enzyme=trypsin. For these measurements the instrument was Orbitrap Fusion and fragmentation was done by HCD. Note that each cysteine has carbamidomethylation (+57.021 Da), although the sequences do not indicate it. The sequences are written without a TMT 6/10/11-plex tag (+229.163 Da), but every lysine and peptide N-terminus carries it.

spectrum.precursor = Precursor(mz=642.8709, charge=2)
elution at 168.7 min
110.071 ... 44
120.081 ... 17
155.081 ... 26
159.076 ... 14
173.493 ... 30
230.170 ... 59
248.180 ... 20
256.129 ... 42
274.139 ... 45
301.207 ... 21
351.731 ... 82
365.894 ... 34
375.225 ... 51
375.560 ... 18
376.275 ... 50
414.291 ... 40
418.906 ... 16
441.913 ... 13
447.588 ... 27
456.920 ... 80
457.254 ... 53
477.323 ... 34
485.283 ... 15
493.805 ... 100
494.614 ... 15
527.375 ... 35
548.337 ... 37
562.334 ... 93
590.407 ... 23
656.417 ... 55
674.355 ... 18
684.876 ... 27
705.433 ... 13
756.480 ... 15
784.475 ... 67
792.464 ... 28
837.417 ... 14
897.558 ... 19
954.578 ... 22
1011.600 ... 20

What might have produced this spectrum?
ALLEQLGGPGT
Match confidence: confident

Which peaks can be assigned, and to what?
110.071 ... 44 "?"
120.081 ... 17 "?"
155.081 ... 26 "?"
159.076 ... 14 "y2-H2O"
173.493 ... 30 "?"
230.170 ... 59 "tag ion"
248.180 ... 20 "?"
256.129 ... 42 "y3-H2O"
274.139 ... 45 "y3"
301.207 ... 21 "b1"
351.731 ... 82 "?"
365.894 ... 34 "?"
375.225 ... 51 "?"
375.560 ... 18 "?"
376.275 ... 50 "?"
414.291 ... 40 "b2"
418.906 ... 16 "?"
441.913 ... 13 "?"
447.588 ... 27 "?"
456.920 ... 80 "?"
457.254 ... 53 "?"
477.323 ... 34 "?"
485.283 ... 15 "?"
493.805 ... 100 "?"
494.614 ... 15 "?"
527.375 ... 35 "b3"
548.337 ... 37 "?"
562.334 ... 93 "?"
590.407 ... 23 "?"
656.417 ... 55 "b4"
674.355 ... 18 "?"
684.876 ... 27 "?"
705.433 ... 13 "?"
756.480 ... 15 "a5"
784.475 ... 67 "b5"
792.464 ... 28 "?"
837.417 ... 14 "?"
897.558 ... 19 "b6"
954.578 ... 22 "b7"
1011.600 ... 20 "b8"

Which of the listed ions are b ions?
b1, b2, b3, b4, b5, b6, b7 and b8.

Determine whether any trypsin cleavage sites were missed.
There are none.

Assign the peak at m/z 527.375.
Identity of m/z 527.375: b3 - the first 3 residues (ALL), charge 1+.

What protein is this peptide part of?
NLR family member X1 (A0A480X387), residues 965 to 975 (shared; other genes: 8).